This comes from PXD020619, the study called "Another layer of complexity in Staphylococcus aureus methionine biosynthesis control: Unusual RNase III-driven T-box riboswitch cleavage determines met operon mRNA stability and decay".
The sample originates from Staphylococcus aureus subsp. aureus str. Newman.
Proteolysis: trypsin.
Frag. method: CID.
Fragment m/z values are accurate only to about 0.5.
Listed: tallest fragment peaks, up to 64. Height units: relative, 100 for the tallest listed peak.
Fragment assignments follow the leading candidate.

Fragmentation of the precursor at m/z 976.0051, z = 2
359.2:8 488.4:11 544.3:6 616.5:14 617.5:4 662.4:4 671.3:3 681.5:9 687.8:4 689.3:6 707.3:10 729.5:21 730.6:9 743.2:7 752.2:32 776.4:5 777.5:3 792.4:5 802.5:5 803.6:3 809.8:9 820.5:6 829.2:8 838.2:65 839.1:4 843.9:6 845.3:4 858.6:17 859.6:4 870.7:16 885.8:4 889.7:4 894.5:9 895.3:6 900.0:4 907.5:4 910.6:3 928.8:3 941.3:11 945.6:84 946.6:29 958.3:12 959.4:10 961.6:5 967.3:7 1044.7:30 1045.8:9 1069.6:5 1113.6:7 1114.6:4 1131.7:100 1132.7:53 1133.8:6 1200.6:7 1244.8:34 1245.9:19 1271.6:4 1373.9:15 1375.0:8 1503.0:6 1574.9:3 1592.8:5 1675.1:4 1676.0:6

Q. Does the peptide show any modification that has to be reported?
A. No, there is none to report.

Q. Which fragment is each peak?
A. 359.2 y3, 488.4 y4, 616.5 y5, 729.5 y6, 858.6 y7, 945.6 y8, 1044.7 y9, 1131.7 y10, 1244.8 y11, 1373.9 y12, 1503.0 y13, 752.2 y13++, 809.8 y14++, 1675.1 y15, 838.2 y15++, 894.5 y16++, 707.3 b6, 820.5 b7, 907.5 b8, 1592.8 b14, 1113.6 y10-H2O, 829.2 y15-H2O++, 689.3 b6-H2O, 802.5 b7-H2O, 1574.9 b14-H2O, 792.4 a7, 967.3 parent-H2O++, 617.5 y5 13C, 730.6 y6 13C, 859.6 y7 13C, 946.6 y8 13C, 1045.8 y9 13C, 1132.7 y10 13C, 1245.9 y11 13C, 1375.0 y12 13C

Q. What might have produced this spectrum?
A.
* YLGDEEISVSELKEAIR (almost certain, 99%)

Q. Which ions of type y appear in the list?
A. y3, y4, y5, y6, y7, y8, y9, y10, y11, y12, y13, y14, y15 and y16.